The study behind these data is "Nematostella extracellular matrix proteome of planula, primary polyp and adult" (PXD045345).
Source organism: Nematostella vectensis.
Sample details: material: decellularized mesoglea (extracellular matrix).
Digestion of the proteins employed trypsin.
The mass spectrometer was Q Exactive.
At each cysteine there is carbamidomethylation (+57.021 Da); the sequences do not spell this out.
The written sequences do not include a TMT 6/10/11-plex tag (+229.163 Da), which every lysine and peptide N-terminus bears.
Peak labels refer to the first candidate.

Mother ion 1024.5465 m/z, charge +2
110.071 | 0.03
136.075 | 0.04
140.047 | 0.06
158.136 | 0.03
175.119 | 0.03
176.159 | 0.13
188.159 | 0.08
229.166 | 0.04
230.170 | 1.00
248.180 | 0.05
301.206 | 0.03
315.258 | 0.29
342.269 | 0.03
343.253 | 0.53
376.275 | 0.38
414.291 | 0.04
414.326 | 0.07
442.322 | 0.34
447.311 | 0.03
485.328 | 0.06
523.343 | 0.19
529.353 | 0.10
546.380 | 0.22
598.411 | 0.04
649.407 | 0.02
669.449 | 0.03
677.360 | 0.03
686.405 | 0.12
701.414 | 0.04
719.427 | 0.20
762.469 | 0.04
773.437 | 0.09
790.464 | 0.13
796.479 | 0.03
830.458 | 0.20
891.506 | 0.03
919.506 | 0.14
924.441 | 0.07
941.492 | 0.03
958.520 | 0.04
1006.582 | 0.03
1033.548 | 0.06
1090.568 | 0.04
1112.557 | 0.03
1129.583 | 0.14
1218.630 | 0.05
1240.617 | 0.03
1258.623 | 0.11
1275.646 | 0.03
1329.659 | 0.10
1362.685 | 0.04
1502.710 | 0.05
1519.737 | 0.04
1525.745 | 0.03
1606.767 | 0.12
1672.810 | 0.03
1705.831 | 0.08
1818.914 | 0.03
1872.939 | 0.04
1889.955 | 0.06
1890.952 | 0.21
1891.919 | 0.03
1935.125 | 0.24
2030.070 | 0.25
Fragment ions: 376.275 -> y1 +K, 523.343 -> y2 +F, 686.405 -> y3 +Y, 773.437 -> y4 +S, 830.458 -> y5 +G, 958.520 -> y6 +Q, 1129.583 -> y8 +NG, 1258.623 -> y9 +E, 1329.659 -> y10 +A, 1519.737 -> y11 +W[Trp->Kynurenin], 1606.767 -> y12 +S, 1705.831 -> y13 +V, 343.253 -> b1 +I, 442.322 -> b2 +V, 529.353 -> b3 +S, 719.427 -> b4 +W[Trp->Kynurenin], 790.464 -> b5 +A, 919.506 -> b6 +E, 1033.548 -> b7 +N, 1090.568 -> b8 +G, 1218.630 -> b9 +Q, 1275.646 -> b10 +G, 1362.685 -> b11 +S, 1525.745 -> b12 +Y, 1672.810 -> b13 +F, 941.492 -> y6-NH3, 1112.557 -> y8-NH3, 1240.617 -> y9-H2O, 1502.710 -> y11-NH3, 701.414 -> b4-H2O, 315.258 -> a1, 414.326 -> a2, 762.469 -> a5, 891.506 -> a6, 136.075 -> imm(Y), 230.170 -> intact tag
Possible sequences:
1. IVSW[Trp->Kynurenin]AENGQGSYFK: 0.90
Mods: oxidation to kynurenine on W4; Calculated mass: 2047.0780 Da; Precursor mass error: +0.2 ppm; Backbone bonds with an ion: 13 of 13; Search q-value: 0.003; Protein: Actin-interacting protein 1 (NEMVEDRAFT_v1g164461, A7RZB4); Residues: 348-361; Protein's organism: Nematostella vectensis; Neutral mass: 2047.078 Da